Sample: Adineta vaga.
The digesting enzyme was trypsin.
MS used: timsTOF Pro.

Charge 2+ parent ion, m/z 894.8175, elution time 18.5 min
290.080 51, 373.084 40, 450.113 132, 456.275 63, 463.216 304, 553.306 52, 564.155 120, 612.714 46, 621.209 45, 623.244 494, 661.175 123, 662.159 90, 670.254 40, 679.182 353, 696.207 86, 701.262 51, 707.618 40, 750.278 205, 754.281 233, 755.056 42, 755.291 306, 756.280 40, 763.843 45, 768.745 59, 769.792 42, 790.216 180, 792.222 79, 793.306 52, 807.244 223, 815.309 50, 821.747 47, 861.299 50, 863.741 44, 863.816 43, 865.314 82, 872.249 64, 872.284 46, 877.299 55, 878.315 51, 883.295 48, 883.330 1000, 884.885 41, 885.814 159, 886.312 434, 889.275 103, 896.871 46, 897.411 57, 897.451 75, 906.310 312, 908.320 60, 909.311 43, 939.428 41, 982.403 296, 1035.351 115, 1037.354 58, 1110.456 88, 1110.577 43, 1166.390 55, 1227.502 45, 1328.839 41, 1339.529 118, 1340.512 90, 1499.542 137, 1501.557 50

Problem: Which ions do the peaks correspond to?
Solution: 290.080 b2; 450.113 b3; 463.216 y5; 564.155 b4; 623.244 y6; 661.175 b5-H2O; 662.159 b5-NH3; 679.182 b5; 750.278 y13^2; 754.281 y7; 790.216 b6-NH3; 807.244 b6; 865.314 y8-H2O; 878.315 a7; 883.330 y8; 885.814 precursor-H2O^2; 886.312 precursor-NH3^2; 889.275 b7-NH3; 906.310 b7; 982.403 y9; 1035.351 b8; 1110.456 y10; 1166.390 b9; 1339.529 y12; 1499.542 y13

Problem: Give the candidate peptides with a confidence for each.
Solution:
- C(cam)EC(cam)NDQVEMC(cam)GSDGK, probability 0.99